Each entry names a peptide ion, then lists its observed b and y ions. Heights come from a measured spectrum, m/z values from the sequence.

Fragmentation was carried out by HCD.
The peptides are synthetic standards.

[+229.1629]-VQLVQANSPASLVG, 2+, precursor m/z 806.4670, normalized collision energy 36
175.1077: 70 "y2", 329.2386: 130 "b1",
457.2972: 210 "b2", 543.3137: 60 "y6",
570.3813: 569 "b3", 669.4497: 999 "b4",
797.5082: 789 "b5", 868.5453: 549 "b6",
982.5883: 659 "b7", 1069.6204: 939 "b8",
1237.7102: 40 "b10", 1324.7422: 40 "b11"

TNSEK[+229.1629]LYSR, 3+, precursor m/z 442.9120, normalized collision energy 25
175.1190: 90 "y1", 216.0979: 150 "b2",
262.1510: 50 "y2", 303.1299: 20 "b3",
395.2188: 40 "b5++", 425.2143: 200 "y3",
448.2818: 260 "y5++", 451.7609: 20 "b6++",
512.8030: 160 "y6++", 538.2984: 190 "y4",
556.3191: 999 "y7++", 613.3406: 170 "y8++"

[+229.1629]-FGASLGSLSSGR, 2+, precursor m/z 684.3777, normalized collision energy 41
175.1190: 999 "y1", 232.1404: 200 "y2",
319.1725: 160 "y3", 377.2386: 290 "b1",
406.2045: 180 "y4", 434.2601: 300 "b2",
505.2972: 340 "b3", 519.2885: 110 "y5",
592.3292: 759 "b4", 606.3206: 60 "y6",
663.3420: 250 "y7", 705.4133: 260 "b5",
762.4348: 569 "b6", 776.4261: 130 "y8",
849.4668: 569 "b7", 863.4581: 210 "y9",
962.5508: 80 "b8", 991.5167: 460 "y11"

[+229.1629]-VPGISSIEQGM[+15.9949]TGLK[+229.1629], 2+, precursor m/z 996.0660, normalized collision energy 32
329.2386: 999 "b1", 376.2757: 220 "y1",
426.2914: 20 "b2", 483.3128: 40 "b3",
489.3598: 30 "y2", 546.3813: 130 "y3",
596.3969: 90 "b4", 647.4290: 80 "y4",
683.4290: 40 "b5", 770.4610: 40 "b6",
783.4240: 10 "y13++", 794.4644: 20 "y5",
831.9503: 260 "y14++", 851.4858: 70 "y6",
883.5450: 40 "b7", 979.5444: 60 "y7",
1012.5876: 60 "b8", 1108.5870: 50 "y8",
1140.6462: 40 "b9", 1197.6677: 10 "b10",
1221.6710: 20 "y9", 1308.7031: 20 "y10",
1395.7351: 50 "y11", 1615.8563: 10 "b14",
1662.8934: 160 "y14"

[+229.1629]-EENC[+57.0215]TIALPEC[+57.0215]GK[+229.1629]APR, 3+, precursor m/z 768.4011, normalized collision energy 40
172.1080: 40 "y3++", 175.1190: 659 "y1",
272.1717: 410 "y2", 343.2088: 80 "y3",
359.2128: 320 "b1", 459.2631: 110 "y6++",
488.2554: 220 "b2", 572.3107: 360 "y8++",
602.2983: 300 "b3", 628.8528: 130 "y9++",
762.3290: 310 "b4", 771.4372: 70 "y12++",
863.3766: 689 "b5", 908.4740: 70 "y14++",
917.5189: 200 "y6", 976.4607: 360 "b6",
1046.5614: 100 "y7", 1047.4978: 470 "b7",
1065.0422: 130 "b15++", 1143.6141: 999 "y8",
1160.5819: 170 "b8", 1256.6982: 170 "y9",
1327.7354: 200 "y10"

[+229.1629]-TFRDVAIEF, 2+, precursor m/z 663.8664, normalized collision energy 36
166.0863: 280 "y1", 295.1288: 40 "y2",
331.2179: 60 "b1", 375.2108: 759 "b4++",
408.2129: 10 "y3", 424.7450: 200 "b5++",
460.2636: 729 "b6++", 478.2863: 60 "b2",
516.8056: 500 "b7++", 581.3269: 999 "b8++",
634.3874: 50 "b3", 749.4144: 110 "b4",
848.4828: 110 "b5", 919.5199: 430 "b6",
996.5149: 90 "y8", 1032.6040: 180 "b7",
1161.6465: 80 "b8"

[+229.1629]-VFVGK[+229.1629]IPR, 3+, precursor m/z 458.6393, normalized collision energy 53
175.1190: 749 "y1", 193.1315: 10 "y3++",
272.1717: 589 "y2", 329.2386: 999 "b1",
385.2558: 70 "y3", 476.3070: 649 "b2",
495.3311: 50 "b5++", 523.3396: 10 "y7++",
575.3754: 130 "b3", 632.3969: 100 "b4",
799.5352: 20 "y5", 898.6036: 20 "y6",
1045.6720: 20 "y7"